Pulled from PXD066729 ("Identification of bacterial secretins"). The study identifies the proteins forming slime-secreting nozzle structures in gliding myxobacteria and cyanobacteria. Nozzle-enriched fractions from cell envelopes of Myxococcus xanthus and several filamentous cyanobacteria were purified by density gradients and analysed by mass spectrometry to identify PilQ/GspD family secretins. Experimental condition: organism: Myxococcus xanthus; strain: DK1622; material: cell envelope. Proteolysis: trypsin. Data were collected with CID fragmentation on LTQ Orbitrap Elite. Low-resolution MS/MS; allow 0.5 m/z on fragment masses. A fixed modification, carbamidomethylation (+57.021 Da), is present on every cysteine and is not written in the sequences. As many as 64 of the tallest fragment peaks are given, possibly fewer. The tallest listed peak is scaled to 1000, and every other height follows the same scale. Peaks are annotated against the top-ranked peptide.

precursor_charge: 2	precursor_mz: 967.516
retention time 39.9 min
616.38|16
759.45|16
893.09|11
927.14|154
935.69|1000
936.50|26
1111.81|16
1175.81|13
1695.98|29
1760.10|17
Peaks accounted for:
616.38 y5
759.45 b6
Top hit: RQVFVEAVIM(ox)EVNLDR
Certainty: 0.60
Precursor neutral mass: 1933.017 Da